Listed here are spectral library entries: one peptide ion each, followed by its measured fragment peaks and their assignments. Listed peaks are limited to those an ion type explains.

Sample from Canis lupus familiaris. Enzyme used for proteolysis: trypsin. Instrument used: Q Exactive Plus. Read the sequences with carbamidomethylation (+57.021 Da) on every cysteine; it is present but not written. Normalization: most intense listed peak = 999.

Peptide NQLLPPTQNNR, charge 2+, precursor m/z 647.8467
101.071	33	immonium Q
175.119	70	y1
243.109	860	b2
328.197	41	a3
356.193	564	b3
365.183	28	y6^2
413.712	162	y7^2
469.276	41	b4
729.364	65	y6
826.416	999	y7
939.501	141	y8
1052.581	93	y9
Estimated probability: 99%

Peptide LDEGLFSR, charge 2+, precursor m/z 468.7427
86.097	999	immonium L/I
88.040	13	immonium D
102.055	66	immonium E
112.087	22	immonium R-NH3
120.081	206	immonium F
143.118	10	internal GL-CO
171.113	12	internal GL
175.119	103	y1
187.072	16	internal EG
201.123	178	a2
217.081	19	internal DE-CO
229.118	162	b2
235.108	17	internal FS
245.077	35	internal DE
262.151	66	y2
300.155	22	internal EGL
302.098	57	internal DEG
409.219	109	y3
415.182	15	b4
522.304	33	y4
579.325	205	y5
708.367	226	y6
823.394	193	y7
Estimated probability: 99%

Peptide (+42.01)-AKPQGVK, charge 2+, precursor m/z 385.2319
70.066	320	immonium P
72.081	471	immonium V
84.045	68	immonium Q-NH3
84.081	370	immonium K-NH3
86.061	47	a1
101.071	61	immonium Q
101.108	20	immonium K
114.055	40	b1
129.102	999	y1-H2O
147.113	168	y1
264.661	17	y5^2
283.140	87	internal PQG
303.202	65	y3
320.197	20	y6-NH3^2
328.709	26	y6^2
354.213	54	internal KPQ
382.208	84	internal PQGV
431.263	26	y4
528.314	230	y5
656.414	22	y6
Estimated probability: 99%

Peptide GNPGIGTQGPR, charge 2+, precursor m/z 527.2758
74.061	136	immonium T
86.097	901	immonium L/I
101.071	205	immonium Q
112.087	84	immonium R-NH3
127.087	179	internal PG-CO
155.081	828	internal PG
172.072	192	b2
175.119	326	y1
186.088	76	internal QG
252.098	136	b3-NH3
255.145	77	y2-NH3
268.165	125	internal PGI
269.124	48	b3
272.170	57	y2
309.119	259	b4-NH3
326.146	102	b4
329.194	101	y3
422.203	53	b5-NH3
432.739	114	y9-H2O^2
441.744	532	y9^2
457.249	59	y4
558.299	121	y5
615.321	999	y6
728.406	340	y7
785.426	716	y8
882.480	304	y9
Estimated probability: 99%

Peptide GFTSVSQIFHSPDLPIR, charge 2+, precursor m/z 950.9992
159.112	26	internal SV-CO
171.077	54	internal TS-H2O
175.119	197	y1
177.102	123	a2
187.108	32	internal SV
189.087	29	internal TS
205.097	185	b2
216.098	97	internal SQ
242.150	31	internal QI
285.135	27	internal FH
288.203	29	y2
306.144	135	b3
315.166	27	internal VSQ
329.181	42	internal SQI
375.165	247	b4-H2O
385.256	290	y3
393.176	65	b4
413.203	30	internal SPDL
464.251	44	a5
467.760	30	y8^2
474.236	136	b5-H2O
492.245	67	b5
498.340	999	y4
561.265	54	b6-H2O
579.278	32	b6
705.380	130	y12^2
707.333	40	b7
710.419	395	y6
754.914	36	y13^2
797.452	523	y7
802.410	48	b8-H2O
820.422	48	b8
848.957	51	y15^2
934.511	536	y8
941.993	55	parent-H2O^2
942.492	81	parent-NH3^2
1076.554	40	a10
1081.578	793	y9
1104.547	95	b10
1191.579	118	b11
1194.664	361	y10
1322.723	174	y11
1403.660	109	b13
1409.753	606	y12
1508.818	105	y13
1516.750	34	b14
1595.856	68	y14
Estimated probability: 99%